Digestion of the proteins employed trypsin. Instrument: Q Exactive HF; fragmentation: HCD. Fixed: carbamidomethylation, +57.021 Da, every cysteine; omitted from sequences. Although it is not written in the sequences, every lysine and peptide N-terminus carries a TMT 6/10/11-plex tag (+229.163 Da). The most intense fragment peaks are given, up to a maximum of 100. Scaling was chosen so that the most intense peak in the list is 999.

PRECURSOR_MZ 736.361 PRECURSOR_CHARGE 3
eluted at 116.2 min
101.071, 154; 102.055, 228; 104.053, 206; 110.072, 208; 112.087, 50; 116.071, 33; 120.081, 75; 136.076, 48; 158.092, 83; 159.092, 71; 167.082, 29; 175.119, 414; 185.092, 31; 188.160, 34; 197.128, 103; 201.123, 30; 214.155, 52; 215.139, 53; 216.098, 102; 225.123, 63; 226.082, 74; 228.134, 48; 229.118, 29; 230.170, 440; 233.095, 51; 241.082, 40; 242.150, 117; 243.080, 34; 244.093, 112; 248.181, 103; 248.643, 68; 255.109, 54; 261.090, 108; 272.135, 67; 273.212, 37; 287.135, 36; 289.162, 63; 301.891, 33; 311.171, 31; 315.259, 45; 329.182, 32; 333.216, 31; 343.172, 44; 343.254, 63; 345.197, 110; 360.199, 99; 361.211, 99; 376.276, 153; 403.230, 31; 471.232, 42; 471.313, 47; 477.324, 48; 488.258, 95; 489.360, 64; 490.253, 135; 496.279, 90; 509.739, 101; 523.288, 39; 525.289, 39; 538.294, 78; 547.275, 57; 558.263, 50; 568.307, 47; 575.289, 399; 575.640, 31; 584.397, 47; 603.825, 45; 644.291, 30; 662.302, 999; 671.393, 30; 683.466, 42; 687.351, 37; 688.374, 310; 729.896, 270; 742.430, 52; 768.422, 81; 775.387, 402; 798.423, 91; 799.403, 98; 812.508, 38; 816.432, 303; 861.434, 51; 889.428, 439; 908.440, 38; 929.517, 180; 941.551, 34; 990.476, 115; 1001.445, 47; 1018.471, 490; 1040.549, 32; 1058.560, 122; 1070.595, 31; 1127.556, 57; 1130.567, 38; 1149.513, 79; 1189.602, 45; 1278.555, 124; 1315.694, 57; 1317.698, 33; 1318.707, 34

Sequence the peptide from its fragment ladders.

For precursor m/z 736.361 and charge 3+: neutral mass 2206.061 Da.

y series (read from the C-terminus; start 19.018, water plus a proton):
y1 175.119: +156.101 = R
y2 289.162: +114.043 = N
y3 360.199: +71.037 = A
y4 488.258: +128.059 = Q
y5 575.289: +87.031 = S
y6 688.374: +113.085 = L/I
y7 816.432: +128.058 = Q
y8 929.517: +113.085 = L/I
y9 1058.560: +129.043 = E
y10 1189.602: +131.042 = M
Gap between the last y ion and the whole peptide (MH+): 1017.47 = a stretch that the mass alone does not identify

b fragments, read from the N-terminus, starting with one proton (1.007):
b1 361.211: +360.204 = M with the terminal +229.16
b2 490.253: +129.042 = E
b3 547.275: +57.022 = G
b4 662.302: +115.027 = D
b5 775.387: +113.085 = L/I
b6 889.428: +114.041 = N
b7 1018.471: +129.043 = E
b8 1149.513: +131.042 = M
b9 1278.555: +129.042 = E

Spectrum assigned to MEGDLNEMEIQLSQANR (calc. 2206.056 Da). These steps cannot tell L from I.

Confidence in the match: confident
Fragment ions:
101.071  Imm-Q
102.055  Imm-E
104.053  Imm-M
112.087  Imm-R-NH3
158.092  y1-NH3+
175.119  y1+
201.123  int(LS)
214.155  int(IQ-CO)
216.098  int(SQ)
226.082  int(NE-H2O)
228.134  int(LN)
229.118  int(DL)
230.170  intact tag
233.095  int(EM-CO)
242.150  int(IQ)
243.080  int(EM-H2O)
244.093  int(NE)
261.090  int(EM)
272.135  y2-NH3+
287.135  int(SQA)
289.162  y2+
311.171  int(QLS-H2O)
329.182  int(QLS)
333.216  a1+
343.172  y3-NH3+
360.199  y3+
361.211  b1+
471.232  y4-NH3+
488.258  y4+
490.253  b2+
547.275  b3+
558.263  y5-NH3+
575.289  y5+
644.291  b4-H2O+
662.302  b4+
688.374  y6+
775.387  b5+
798.423  y7-H2O+
799.403  y7-NH3+
816.432  y7+
861.434  a6+
889.428  b6+
929.517  y8+
990.476  a7+
1001.445  b7-NH3+
1018.471  b7+
1040.549  y9-H2O+
1058.560  y9+
1149.513  b8+
1189.602  y10+
1278.555  b9+